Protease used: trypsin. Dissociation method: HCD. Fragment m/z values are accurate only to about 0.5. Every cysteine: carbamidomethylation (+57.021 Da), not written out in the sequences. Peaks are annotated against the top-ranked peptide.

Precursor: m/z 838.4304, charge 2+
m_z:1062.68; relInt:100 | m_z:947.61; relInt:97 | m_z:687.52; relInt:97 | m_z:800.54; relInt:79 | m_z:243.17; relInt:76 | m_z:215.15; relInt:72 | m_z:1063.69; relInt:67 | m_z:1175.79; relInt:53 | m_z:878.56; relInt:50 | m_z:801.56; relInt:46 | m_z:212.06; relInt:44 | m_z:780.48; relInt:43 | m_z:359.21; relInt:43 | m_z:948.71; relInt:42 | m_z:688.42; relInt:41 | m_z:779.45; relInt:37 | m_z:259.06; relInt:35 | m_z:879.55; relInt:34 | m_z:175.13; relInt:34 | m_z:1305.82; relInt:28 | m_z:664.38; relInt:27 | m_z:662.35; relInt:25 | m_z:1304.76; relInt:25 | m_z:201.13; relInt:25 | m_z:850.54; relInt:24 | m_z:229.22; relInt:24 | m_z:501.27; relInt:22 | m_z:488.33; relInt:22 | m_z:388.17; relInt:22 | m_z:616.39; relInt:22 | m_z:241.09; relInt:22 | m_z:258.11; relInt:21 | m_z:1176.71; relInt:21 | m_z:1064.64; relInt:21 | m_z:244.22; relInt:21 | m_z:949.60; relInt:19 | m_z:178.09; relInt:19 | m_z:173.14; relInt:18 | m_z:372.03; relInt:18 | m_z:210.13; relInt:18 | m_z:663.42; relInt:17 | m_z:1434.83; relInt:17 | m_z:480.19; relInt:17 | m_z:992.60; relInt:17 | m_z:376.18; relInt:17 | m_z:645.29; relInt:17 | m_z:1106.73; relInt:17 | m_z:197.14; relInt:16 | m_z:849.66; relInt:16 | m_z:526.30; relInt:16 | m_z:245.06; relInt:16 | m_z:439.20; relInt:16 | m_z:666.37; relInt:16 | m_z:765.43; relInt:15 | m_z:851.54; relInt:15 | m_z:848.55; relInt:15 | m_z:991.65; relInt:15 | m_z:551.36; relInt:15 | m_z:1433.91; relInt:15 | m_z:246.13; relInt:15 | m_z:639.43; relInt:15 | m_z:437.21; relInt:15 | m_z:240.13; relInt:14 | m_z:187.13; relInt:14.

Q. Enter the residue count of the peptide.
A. Peptide length = 14 residues.

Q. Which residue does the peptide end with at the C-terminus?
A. R, that is, arginine.

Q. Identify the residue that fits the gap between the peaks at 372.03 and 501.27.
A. They sit 129.24 apart, and that matches glutamate (E) (residue mass 129.04).

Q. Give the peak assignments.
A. y1 +R (175.13); y3 +LA (359.21); y4 +E (488.33); y5 +Q (616.39); y6 +A (687.52); y7 +L (800.54); y8 +F (947.61); y9 +D (1062.68); y10 +I (1175.79); y11 +E (1304.76); y12 +E (1433.91); b2 +LE (243.17); b3 +E (372.03); b4 +E (501.27); y2-NH3 (229.22); a2 (215.15); y6 13C (688.42); y7 13C (801.56); y8 13C (948.71); y9 13C (1063.69); y10 13C (1176.71)

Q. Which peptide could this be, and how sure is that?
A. LEEEIDFLAQELAR
ID confidence: firm, 99%
Other contenders: none in contention

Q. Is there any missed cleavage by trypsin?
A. Missed cleavages: none.

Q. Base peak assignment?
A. m/z: 1062.68 | Ion: y9 | Description: the last 9 residues (DFLAQELAR), charge 1+